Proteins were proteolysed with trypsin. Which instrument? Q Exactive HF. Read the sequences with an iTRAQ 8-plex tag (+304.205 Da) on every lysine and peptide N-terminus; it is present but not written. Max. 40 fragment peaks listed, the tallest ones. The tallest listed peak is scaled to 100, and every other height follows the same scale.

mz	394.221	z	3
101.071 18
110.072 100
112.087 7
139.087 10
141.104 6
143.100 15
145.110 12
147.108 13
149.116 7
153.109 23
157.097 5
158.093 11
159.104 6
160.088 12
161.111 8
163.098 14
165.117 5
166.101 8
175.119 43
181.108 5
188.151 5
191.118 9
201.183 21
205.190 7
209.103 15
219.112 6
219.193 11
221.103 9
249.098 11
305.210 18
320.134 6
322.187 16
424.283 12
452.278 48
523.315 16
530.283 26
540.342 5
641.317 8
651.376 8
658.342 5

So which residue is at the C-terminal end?
That is arginine (R).

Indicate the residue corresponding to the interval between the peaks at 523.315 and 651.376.
Peak-to-peak difference 128.061; matches glutamine (Q), residue mass 128.059.

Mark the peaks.
101.07 (Imm-Q); 110.07 (Imm-H); 112.09 (Imm-R-NH3); 158.09 (y(1)-NH3+); 175.12 (y(1)+); 181.11 (int HA-CO); 191.12 (int AF-CO); 209.10 (int HA); 219.11 (int AF); 305.21 (tag ion); 322.19 (y(2)+); 424.28 (a(1)+); 452.28 (b(1)+); 523.32 (b(2)+); 530.28 (y(4)+); 641.32 (y(5)-NH3+); 651.38 (b(3)+); 658.34 (y(5)+)

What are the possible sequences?
FAQHAFR
Confidence: confident

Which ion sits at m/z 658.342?
What appears at m/z 658.342 is y(5)+, namely the last 5 residues (QHAFR), charge 1+.

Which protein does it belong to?
Visinin-like protein 1 (A0A3Q1GUI0), residues 77 to 83 (other genes whose proteins hold it: 3).

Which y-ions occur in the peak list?
y1, y2, y4 and y5.

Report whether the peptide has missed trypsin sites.
No site was missed.